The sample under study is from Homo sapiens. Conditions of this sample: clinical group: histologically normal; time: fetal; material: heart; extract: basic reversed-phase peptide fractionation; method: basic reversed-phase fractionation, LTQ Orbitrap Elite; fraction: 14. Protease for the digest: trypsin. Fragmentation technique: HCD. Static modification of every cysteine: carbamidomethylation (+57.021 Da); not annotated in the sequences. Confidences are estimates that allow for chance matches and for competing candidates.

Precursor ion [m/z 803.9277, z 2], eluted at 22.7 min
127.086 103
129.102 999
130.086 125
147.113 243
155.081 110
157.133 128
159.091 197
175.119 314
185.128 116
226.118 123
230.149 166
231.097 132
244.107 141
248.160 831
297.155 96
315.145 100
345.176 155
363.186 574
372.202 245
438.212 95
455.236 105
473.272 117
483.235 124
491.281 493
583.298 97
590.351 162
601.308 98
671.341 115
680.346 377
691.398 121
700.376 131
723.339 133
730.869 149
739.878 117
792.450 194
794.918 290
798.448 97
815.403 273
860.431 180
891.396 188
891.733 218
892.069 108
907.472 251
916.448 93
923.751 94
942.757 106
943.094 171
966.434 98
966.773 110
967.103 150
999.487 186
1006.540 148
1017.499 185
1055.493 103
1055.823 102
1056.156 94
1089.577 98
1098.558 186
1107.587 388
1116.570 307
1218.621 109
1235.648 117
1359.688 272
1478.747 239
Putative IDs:
* KGWQTVDTTVKDTK 99%
Share of listed intensity explained: 74%; Bonds covered: 12 of 13; Observed mass: 1605.841 Da
Ions assigned: 129.102 = y1-H2O, 130.086 = y1-NH3, 147.113 = y1, 159.091 = immonium W, 230.149 = y2-H2O, 244.107 = GW internal, 248.160 = y2, 315.145 = WQ internal, 345.176 = y3-H2O, 363.186 = y3, 372.202 = b3, 473.272 = y4-H2O, 483.235 = b4-NH3, 491.281 = y4, 583.298 = b5-H2O, 590.351 = y5, 601.308 = b5, 671.341 = b12-H2O^2, 680.346 = b12^2, 691.398 = y6, 700.376 = b6, 730.869 = b13^2, 739.878 = y13^2, 792.450 = y7, 794.918 = p-H2O^2, 815.403 = b7, 907.472 = y8, 916.448 = b8, 999.487 = b9-H2O, 1006.540 = y9, 1017.499 = b9, 1089.577 = y10-H2O, 1098.558 = b10-H2O, 1107.587 = y10, 1116.570 = b10, 1218.621 = y11-NH3, 1235.648 = y11, 1359.688 = b12, 1478.747 = y13